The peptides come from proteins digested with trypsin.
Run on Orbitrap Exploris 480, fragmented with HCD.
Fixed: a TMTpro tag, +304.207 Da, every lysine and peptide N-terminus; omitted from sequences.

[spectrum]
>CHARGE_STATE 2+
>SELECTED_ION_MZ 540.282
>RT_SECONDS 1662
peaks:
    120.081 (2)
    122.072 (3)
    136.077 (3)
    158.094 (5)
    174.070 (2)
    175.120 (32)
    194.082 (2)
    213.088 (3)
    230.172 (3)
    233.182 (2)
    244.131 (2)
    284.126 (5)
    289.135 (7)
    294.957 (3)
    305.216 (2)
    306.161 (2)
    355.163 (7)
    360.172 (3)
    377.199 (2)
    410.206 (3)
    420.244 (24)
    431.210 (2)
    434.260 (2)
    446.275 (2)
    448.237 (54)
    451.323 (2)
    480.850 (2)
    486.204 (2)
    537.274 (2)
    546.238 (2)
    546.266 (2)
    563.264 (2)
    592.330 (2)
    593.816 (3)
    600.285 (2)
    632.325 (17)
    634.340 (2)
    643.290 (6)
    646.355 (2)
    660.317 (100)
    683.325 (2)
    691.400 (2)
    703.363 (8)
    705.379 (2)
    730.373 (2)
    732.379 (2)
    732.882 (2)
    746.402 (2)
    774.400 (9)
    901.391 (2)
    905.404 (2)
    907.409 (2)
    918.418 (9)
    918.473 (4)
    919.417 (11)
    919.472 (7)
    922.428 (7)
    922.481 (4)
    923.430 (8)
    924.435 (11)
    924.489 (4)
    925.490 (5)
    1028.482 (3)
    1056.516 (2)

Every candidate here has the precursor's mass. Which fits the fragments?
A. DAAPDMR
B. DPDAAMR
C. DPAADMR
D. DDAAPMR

Answer: B
Matched b and y ions by option: 5 for A, 10 for B, 6 for C and 5 for D.

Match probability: 0.99
Ions assigned:
y1-NH3 158.09
y1 175.12
internal PD 213.09
internal PDA 284.13
y2-NH3 289.14
cleaved tag 305.22
y2 306.16
internal PDAA 355.16
y3-NH3 360.17
y3 377.20
b1 420.24
y4-NH3 431.21
y4 448.24
internal PDAAM 486.20
y5-NH3 546.24
y5 563.26
b3 632.33
y6-NH3 643.29
y6 660.32
b4 703.36
a5 746.40
b5 774.40